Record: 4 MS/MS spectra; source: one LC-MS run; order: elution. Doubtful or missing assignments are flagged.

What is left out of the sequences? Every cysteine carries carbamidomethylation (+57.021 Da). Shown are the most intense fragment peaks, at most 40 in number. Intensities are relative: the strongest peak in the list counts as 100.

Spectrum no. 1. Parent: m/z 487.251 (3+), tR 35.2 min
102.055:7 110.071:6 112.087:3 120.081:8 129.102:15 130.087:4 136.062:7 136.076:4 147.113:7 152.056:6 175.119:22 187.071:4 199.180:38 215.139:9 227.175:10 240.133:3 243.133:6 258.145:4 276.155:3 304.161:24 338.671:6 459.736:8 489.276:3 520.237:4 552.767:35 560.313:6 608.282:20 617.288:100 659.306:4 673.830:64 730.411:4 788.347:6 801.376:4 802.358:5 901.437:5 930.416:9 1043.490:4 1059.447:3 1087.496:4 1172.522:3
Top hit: ILEGELERSEER [confident, 99%]
Elemental formula: C60H102N18O24; Matched intensity: 78%; Organism: Homo sapiens
Marked peaks:
* 102.055 = imm E
* 112.087 = imm R-NH3
* 175.119 = y1
* 187.071 = int. EG
* 199.180 = a2
* 215.139 = int. LE-CO
* 227.175 = b2
* 243.133 = int. LE
* 304.161 = y2
* 338.671 = y5²⁺
* 459.736 = y7²⁺
* 520.237 = y4
* 552.767 = y9²⁺
* 608.282 = y10-H2O²⁺
* 617.288 = y10²⁺
* 659.306 = y5-NH3
* 673.830 = y11²⁺
* 788.347 = y6-NH3
* 901.437 = y7-NH3
* 1087.496 = y9-NH3

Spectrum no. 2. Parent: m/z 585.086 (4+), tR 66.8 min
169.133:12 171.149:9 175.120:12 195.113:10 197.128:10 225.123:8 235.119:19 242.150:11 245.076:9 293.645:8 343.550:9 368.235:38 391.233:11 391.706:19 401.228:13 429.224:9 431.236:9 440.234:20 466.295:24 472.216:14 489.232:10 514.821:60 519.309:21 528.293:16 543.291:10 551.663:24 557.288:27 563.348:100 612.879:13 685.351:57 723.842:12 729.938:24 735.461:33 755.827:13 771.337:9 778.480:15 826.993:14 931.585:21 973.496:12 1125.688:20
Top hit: KDASSPVPPPHVPPPVPPLRPR [confident, 99%]
Elemental formula: C108H173N31O27; Matched intensity: 83%; Organism: Homo sapiens
Marked peaks:
* 169.133 = int. PV-CO
* 175.120 = y1
* 195.113 = int. PP
* 197.128 = int. PV
* 235.119 = int. PH
* 293.645 = b6²⁺
* 343.550 = y9³⁺
* 368.235 = y6²⁺
* 391.233 = int. PVPP
* 391.706 = b8²⁺
* 429.224 = int. PPPH
* 431.236 = int. PPHV
* 440.234 = b9²⁺
* 466.295 = y8²⁺
* 489.232 = b5
* 514.821 = y9²⁺
* 519.309 = y14³⁺
* 528.293 = int. PPPHV
* 551.663 = y15³⁺
* 557.288 = b11²⁺
* 563.348 = y10²⁺
* 612.879 = y11²⁺
* 685.351 = b7
* 729.938 = y13²⁺
* 735.461 = y6
* 826.993 = y15²⁺
* 931.585 = y8
* 1125.688 = y10

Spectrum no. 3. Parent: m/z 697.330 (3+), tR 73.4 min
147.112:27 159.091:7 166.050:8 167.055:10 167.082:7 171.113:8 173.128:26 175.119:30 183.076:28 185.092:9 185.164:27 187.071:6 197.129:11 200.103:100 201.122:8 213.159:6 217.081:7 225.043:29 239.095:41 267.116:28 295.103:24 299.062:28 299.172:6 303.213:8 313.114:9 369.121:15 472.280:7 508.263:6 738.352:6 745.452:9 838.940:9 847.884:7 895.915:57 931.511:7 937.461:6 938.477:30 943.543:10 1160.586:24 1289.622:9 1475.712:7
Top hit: AQVPSMGEEGGDADLSIEKR as its M+1 isotope [probable, 90%]
Elemental formula: C85H141N25O34S; Matched intensity: 51%; Organism: Homo sapiens
Marked peaks:
* 167.082 = int. PS-H2O
* 173.128 = int. LS-CO
* 175.119 = y1
* 183.076 = b2-NH3
* 185.092 = int. PS
* 187.071 = int. GE
* 197.129 = int. VP
* 200.103 = b2
* 201.122 = int. LS
* 299.172 = b3
* 303.213 = y2
* 738.352 = y14²⁺
* 745.452 = y6
* 895.915 = y17²⁺
* 931.511 = y8
* 1160.586 = y11
* 1289.622 = y12
* 1475.712 = y14

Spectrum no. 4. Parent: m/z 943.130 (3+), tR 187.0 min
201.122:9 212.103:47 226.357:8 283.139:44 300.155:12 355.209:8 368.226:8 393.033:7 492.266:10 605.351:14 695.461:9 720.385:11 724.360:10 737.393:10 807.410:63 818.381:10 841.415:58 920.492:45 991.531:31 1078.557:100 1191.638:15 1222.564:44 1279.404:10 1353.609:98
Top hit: DALTNAVAHVDDMPNALSALSDLHAHK as its M+1 isotope [likely, 75%] / DALTNAVAHVDDMPN(deam)ALSALSDLHAHK [unlikely, 10%]
Organism: Homo sapiens
Marked peaks (first sequence):
* 201.122 = int. LS
* 212.103 = int. PN
* 283.139 = int. PNA
* 300.155 = b3
* 355.209 = y3
* 492.266 = y4
* 605.351 = y5
* 720.385 = y6
* 737.393 = y14²⁺
* 807.410 = y7
* 818.381 = b16²⁺
* 920.492 = y8
* 991.531 = y9
* 1078.557 = y10
* 1191.638 = y11
* 1222.564 = b12
* 1353.609 = b13

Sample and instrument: The origin of the sample is Homo sapiens. Sample conditions: material: saphenous vein tissue; clinical group: normal saphenous vein; extract: 0.5 M NaCl extract. Spectra were acquired by HCD fragmentation.